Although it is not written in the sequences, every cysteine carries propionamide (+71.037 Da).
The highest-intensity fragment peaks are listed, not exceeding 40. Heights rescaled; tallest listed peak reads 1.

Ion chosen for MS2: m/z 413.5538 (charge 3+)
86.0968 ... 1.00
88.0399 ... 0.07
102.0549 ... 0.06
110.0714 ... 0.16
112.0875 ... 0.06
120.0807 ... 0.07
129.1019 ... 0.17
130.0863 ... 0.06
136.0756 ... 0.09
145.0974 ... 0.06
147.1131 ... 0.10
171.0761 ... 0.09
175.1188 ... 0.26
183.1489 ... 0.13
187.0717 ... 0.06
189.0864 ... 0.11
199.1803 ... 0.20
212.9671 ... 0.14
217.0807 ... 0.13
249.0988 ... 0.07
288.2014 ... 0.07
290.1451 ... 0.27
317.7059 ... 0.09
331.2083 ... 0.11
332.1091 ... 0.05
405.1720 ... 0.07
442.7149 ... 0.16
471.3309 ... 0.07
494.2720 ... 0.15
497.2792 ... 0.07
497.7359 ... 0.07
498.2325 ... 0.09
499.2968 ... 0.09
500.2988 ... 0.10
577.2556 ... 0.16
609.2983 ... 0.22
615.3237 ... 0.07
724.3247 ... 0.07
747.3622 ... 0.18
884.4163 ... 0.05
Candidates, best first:
  LLQHGITADDR	confident
Modifications: none
Chemical formula: C52H87N17O18
Calculated mass: 1237.6415 Da
Share of listed intensity explained: 54%
Bonds covered: 6 of 10
Protein's organism: Bos taurus
Neutral mass: 1237.640 Da
Order not fixed by the main ion series: L1-Q3, G5-I6, T7-A8
Matched peaks: imm(L/I) at 86.0968; imm(D) at 88.0399; imm(H) at 110.0714; imm(R-NH3) at 112.0875; y1 at 175.1188; AD internal at 187.0717; a2 at 199.1803; y2 at 290.1451; y3 at 405.1720; y8++ at 442.7149; y9-H2O++ at 497.7359; y9-NH3++ at 498.2325; y5 at 577.2556; y7 at 747.3622; y8 at 884.4163

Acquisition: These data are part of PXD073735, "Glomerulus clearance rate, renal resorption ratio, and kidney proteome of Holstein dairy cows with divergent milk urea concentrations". The biological material was derived from Bos taurus. The sample: strain: German Holstein; material: kidney cortex and medulla; medium: total mixed ration, 15% crude protein. The protease here was trypsin. Measured on Q Exactive HF.